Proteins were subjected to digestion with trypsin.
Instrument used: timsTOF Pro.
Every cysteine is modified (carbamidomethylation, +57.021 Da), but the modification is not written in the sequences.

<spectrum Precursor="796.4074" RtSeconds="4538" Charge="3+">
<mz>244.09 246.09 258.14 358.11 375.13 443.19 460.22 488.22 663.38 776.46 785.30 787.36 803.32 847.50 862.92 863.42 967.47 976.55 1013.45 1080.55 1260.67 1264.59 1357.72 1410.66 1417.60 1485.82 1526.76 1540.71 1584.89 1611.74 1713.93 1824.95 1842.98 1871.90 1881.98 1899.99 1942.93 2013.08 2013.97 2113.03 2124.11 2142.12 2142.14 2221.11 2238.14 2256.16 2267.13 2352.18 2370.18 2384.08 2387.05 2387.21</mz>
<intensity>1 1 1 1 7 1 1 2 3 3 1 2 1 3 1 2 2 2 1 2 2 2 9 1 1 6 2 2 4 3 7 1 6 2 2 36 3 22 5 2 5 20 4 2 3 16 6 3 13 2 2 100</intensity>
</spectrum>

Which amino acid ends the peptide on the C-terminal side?
Lysine, i.e. K.

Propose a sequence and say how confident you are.
1. MNELGEEVKPHFEAIFAAVQK 99%

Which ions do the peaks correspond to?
{"prec": 2387.21, "y(17)": 1899.99, "y(18)": 2013.08, "y(19)": 2142.12, "y(20)": 2256.16, "y(12)": 1357.72, "b(3)": 375.13, "y(15)": 1713.93, "y(13)": 1485.82, "y(16)": 1842.98, "b(18)": 2013.97, "y(19)-H2O": 2124.11, "y(14)": 1584.89, "b(17)": 1942.93, "y(6)": 663.38, "b(14)": 1611.74, "y(20)-H2O": 2238.14, "y(8)": 847.50, "y(7)": 776.46, "y(9)": 976.55, "b(4)": 488.22, "b(13)": 1540.71, "b(19)": 2113.03, "y(17)-H2O": 1881.98, "b(16)": 1871.90, "b(15)^2 M+1": 863.42, "b(11)": 1264.59, "y(11)": 1260.67, "b(2)": 246.09, "NE internal": 244.09, "a(4)": 460.22, "y(16)-H2O": 1824.95, "b(7)": 803.32, "b(15)^2": 862.92, "b(3)-NH3": 358.11, "y(2)-NH3": 258.14, "b(9)-NH3": 1013.45}

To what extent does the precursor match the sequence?
Against the calculated m/z of 796.4070, the error is +0.5 ppm.